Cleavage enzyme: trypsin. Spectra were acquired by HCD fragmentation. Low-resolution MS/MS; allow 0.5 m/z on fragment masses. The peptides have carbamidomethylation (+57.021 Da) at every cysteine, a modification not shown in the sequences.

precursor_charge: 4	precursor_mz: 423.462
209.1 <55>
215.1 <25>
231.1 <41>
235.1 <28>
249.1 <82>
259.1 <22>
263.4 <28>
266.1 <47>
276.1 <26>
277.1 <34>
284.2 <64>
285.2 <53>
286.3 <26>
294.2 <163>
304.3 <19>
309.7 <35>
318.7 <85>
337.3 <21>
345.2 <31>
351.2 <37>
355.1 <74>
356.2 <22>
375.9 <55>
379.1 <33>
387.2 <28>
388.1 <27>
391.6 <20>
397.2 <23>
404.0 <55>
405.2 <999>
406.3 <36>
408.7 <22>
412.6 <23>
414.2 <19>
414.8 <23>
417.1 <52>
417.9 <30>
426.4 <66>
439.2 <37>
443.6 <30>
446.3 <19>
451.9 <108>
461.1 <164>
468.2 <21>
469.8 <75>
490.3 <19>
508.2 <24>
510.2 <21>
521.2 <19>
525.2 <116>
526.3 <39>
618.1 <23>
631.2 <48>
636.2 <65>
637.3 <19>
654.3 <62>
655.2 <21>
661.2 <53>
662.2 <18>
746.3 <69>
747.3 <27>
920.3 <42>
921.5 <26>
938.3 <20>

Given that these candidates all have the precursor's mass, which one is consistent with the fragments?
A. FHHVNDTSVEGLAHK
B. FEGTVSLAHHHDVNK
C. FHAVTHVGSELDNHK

(A)
Ion matches (b and y): 15 for A, 3 for B and 9 for C.

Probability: 0.99
Annotated peaks:
266.1,y2-18
284.2,y2
355.1,y3
356.2,y3 13C
461.1,b8-18^2 or b8-17^2
468.2,y4
521.2,b4
525.2,y5
526.3,y5 13C
636.2,y6-18
637.3,y6-18 13C
654.3,y6
655.2,y6 13C
938.3,b8